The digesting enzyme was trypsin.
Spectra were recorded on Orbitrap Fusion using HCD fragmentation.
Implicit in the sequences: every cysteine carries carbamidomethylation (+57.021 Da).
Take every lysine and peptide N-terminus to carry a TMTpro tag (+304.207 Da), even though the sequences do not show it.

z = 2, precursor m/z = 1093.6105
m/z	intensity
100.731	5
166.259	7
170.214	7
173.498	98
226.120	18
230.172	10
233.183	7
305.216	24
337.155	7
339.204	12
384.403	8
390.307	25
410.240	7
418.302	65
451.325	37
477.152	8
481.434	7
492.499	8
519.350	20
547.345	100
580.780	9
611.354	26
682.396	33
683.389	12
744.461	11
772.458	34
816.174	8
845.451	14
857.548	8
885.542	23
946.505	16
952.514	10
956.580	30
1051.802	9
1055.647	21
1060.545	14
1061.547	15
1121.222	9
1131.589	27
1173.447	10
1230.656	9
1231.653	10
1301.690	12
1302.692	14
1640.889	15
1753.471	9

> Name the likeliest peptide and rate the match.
{"LEPQIAVANTYACK": "99%"}

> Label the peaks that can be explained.
547.345 (b(2)) | 418.302 (b(1)) | 451.325 (y(1)) | 772.458 (b(4)) | 682.396 (y(3)) | 956.580 (b(6)) | 1131.589 (y(7)) | 611.354 (y(2)) | 390.307 (a(1)) | 305.216 (tag ion) | 885.542 (b(5)) | 1055.647 (b(7)) | 519.350 (a(2)) | 226.120 (int. PQ) | 946.505 (y(5)) | 1061.547 (y(6)+i) | 1060.545 (y(6)) | 845.451 (y(4)) | 1302.692 (y(9)+i) | 1301.690 (y(9)) | 339.204 (int. PQI) | 744.461 (a(4)) | 1231.653 (y(8)+i) | 1230.656 (y(8)) | 857.548 (a(5)) | 410.240 (int. PQIA)

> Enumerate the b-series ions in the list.
b1, b2, b4, b5, b6 and b7.

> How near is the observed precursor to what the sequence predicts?
The deviation from the calculated m/z of 1093.6104 is +0.1 ppm.